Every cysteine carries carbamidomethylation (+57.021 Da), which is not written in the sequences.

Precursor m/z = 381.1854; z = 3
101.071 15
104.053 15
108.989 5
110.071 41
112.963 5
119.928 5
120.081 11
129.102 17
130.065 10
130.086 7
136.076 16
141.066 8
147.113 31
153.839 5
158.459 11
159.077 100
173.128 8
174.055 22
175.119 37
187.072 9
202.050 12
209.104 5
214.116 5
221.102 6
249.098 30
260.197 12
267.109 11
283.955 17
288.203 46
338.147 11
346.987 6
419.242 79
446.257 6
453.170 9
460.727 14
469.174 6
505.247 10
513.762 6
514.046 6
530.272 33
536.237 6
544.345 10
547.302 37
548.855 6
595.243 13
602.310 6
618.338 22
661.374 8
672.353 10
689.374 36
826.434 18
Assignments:
159.077 a2
419.242 y3
288.203 y2
110.071 H immonium
547.302 y4
175.119 y1
689.374 y6
530.272 y4-NH3
249.098 internal EH-H2O
618.338 y5
826.434 y7
104.053 M immonium
101.071 Q immonium
595.243 b6
338.147 internal AEH
267.109 internal EH
505.247 y9-NH3++
672.353 y6-NH3
453.170 b4
187.072 b2
513.762 y9++
209.104 internal HA
First choice: DAEHAAQMLR, near certain
Molecular formula: C46H76N16O16S
Calculated mass: 1140.5346 Da
Precursor mass error: -0.2 ppm
Cleavages seen: 9 of 9
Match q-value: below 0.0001
Protein match: dTTP/UTP pyrophosphatase (yhdE, P58629)
Location: 85-94
Organism: Escherichia coli

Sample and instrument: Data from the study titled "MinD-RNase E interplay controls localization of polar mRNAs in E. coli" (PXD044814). Sample from Escherichia coli. Sample details: strain: chi1488 (minicell-producing); material: minicells (cell poles); extract: anti-GFP pull-down of MS2-GFP-bound RNA, on-bead tryptic digest. The peptides result from digestion with trypsin. Acquisition instrument: Q Exactive Plus. Charge deconvolution was applied to those fragments whose charge was readable.